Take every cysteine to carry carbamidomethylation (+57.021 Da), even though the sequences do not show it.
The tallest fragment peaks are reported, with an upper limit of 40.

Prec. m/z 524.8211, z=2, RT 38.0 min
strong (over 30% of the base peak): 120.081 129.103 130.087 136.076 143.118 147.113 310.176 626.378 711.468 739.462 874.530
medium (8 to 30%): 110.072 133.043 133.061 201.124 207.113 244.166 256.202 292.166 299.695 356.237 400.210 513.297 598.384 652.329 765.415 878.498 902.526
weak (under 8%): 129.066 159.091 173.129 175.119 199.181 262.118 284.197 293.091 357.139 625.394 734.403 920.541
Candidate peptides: {"AERRLLYK": "highly likely, 85%"}
Chemical formula: C47H81N15O12
Error: +8.3 ppm
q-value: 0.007
From protein: Vitamin H transporter (VHT1, P53241)
Position in protein: 117-124
Observed mass: 1047.628 Da
Stretches of unproven order: A1-R4
Identified fragments:
147.113 → y1
310.176 → y2
513.297 → b4
626.378 → b5
739.462 → b6
902.526 → b7
129.103 → y1-H2O
130.087 → y1-NH3
292.166 → y2-H2O
598.384 → a5
711.468 → a6
874.530 → a7
136.076 → imm. Y

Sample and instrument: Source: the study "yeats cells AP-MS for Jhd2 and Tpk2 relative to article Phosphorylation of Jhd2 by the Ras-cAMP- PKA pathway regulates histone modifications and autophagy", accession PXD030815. Sample species: Saccharomyces cerevisiae. Experimental condition: material: affinity-purified protein complexes from cell lysate; medium: YPD rich medium; time: grown to OD600 1.0; extract: anti-FLAG or IgG bead affinity purification, on-bead trypsin digest. Cleavage enzyme: trypsin. Mass spectrometer Q Exactive HF, fragmentation HCD.